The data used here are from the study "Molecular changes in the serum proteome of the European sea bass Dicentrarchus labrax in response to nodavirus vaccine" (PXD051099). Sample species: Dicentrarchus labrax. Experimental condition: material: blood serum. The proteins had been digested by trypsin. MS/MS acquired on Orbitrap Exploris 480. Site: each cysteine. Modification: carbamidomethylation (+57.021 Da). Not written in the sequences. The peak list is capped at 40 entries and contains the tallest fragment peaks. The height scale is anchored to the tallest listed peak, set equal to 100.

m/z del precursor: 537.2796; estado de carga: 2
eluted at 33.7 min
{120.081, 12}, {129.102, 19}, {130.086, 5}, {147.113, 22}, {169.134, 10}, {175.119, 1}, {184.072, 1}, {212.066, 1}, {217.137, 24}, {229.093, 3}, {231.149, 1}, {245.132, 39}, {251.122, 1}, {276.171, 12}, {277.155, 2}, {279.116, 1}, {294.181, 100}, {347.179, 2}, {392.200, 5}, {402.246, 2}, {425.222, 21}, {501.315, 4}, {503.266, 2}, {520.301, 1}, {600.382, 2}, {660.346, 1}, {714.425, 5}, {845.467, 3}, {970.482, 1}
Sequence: NNMNVVLNR
Probability correct: 90%
Mods: none
Elemental formula: C43H76N16O14S
Monoisotopic mass: 1072.5448 Da
Share of listed intensity explained: 8%
Bonds covered: 6 of 8
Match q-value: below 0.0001
From protein: Apolipoprotein Ba (apoba, A0A8C4DSJ0)
Protein positions: 1704-1712
Neutral mass: 1072.545 Da
Order not shown by the fragments: L7-N8
Assignments:
- 175.119: y1
- 212.066: b2-NH3
- 229.093: b2
- 402.246: y3
- 501.315: y4
- 600.382: y5
- 714.425: y6
- 845.467: y7